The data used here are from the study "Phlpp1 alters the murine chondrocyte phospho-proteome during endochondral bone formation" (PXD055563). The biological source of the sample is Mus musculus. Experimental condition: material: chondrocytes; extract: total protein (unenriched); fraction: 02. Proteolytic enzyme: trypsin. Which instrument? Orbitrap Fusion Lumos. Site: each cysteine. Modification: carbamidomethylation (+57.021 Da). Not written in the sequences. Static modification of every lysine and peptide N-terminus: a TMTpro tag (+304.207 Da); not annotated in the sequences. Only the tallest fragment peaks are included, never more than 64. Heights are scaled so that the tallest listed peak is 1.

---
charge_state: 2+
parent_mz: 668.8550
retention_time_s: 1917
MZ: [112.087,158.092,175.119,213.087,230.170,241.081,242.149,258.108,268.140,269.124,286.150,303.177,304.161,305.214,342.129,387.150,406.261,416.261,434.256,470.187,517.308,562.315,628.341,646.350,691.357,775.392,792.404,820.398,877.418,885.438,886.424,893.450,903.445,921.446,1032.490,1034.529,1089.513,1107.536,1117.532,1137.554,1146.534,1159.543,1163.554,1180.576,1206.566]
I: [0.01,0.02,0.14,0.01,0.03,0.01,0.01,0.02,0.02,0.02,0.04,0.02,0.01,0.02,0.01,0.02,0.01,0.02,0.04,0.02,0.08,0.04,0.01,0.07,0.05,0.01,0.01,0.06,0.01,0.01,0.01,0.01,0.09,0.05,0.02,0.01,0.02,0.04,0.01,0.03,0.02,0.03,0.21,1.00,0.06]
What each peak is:
ion	m/z
y1 +R	175.119
y2 +Q	303.177
y3 +I	416.261
y4 +T	517.308
y5 +E	646.350
y6 +E	775.392
y7 +Q	903.445
b1 +E	434.256
b2 +Q	562.315
b3 +E	691.357
b4 +E	820.398
b5 +T	921.446
b6 +I	1034.529
y1-NH3	158.092
y2-NH3	286.150
y5-H2O	628.341
y7-H2O	885.438
y7-NH3	886.424
a1	406.261
a4	792.404
a5	893.450
int(QEE)	387.150
immonium R-NH3	112.087
cleaved tag	305.214
Candidates:
- EQEETIQR [99%]
Formula: C49[13C]7H94N14[15N]2O21
Share of listed intensity explained: 35%
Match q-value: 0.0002
Stretches of unproven order: none